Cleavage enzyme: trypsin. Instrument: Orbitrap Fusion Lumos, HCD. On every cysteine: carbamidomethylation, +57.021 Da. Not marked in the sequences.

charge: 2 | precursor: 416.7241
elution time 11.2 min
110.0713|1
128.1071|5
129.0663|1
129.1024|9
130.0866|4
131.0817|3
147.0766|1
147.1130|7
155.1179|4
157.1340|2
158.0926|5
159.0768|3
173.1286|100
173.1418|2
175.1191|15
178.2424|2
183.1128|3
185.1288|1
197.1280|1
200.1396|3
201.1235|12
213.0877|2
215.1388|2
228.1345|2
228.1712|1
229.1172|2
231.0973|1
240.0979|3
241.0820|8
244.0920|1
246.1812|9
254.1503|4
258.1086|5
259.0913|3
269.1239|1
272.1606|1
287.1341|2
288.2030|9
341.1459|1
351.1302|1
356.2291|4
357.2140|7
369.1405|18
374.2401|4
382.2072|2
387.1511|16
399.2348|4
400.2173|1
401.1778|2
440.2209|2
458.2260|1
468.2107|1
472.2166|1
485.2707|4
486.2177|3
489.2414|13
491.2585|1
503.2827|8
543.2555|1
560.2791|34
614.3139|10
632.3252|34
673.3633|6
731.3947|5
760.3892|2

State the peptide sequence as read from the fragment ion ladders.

Taking the precursor at m/z 416.7241 with its charge of 2+, we get a neutral mass of 831.434 Da.

y ladder from the C-terminus, baseline water + proton = 19.018:
y1 147.1130: +128.0952 = K
y2 246.1812: +99.0682 = V
y3 374.2401: +128.0589 = Q
y4 503.2827: +129.0426 = E
y5 632.3252: +129.0425 = E
y6 731.3947: +99.0695 = V
Taking the last y ion from MH+ leaves 101.05 = T

The matched peptide is TVEEQVK, calculated mass 831.434 Da.

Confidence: very strong, 99%
Annotation: 147.1130 (y1) | 246.1812 (y2) | 374.2401 (y3) | 503.2827 (y4) | 632.3252 (y5) | 731.3947 (y6) | 201.1235 (b2) | 129.1024 (y1-18) | 130.0866 (y1-17) | 228.1712 (y2-18) | 356.2291 (y3-18) | 357.2140 (y3-17) | 485.2707 (y4-18) | 614.3139 (y5-18) | 183.1128 (b2-18) | 173.1286 (a2) | 200.1396 (internal QV-28) | 228.1345 (internal QV) | 229.1172 (internal VE) | 231.0973 (internal EE-28) | 240.0979 (internal EQ-18) | 241.0820 (internal EE-18) | 258.1086 (internal EQ) | 259.0913 (internal EE) | 369.1405 (internal EEQ-18) | 387.1511 (internal EEQ) | 486.2177 (internal VEEQ)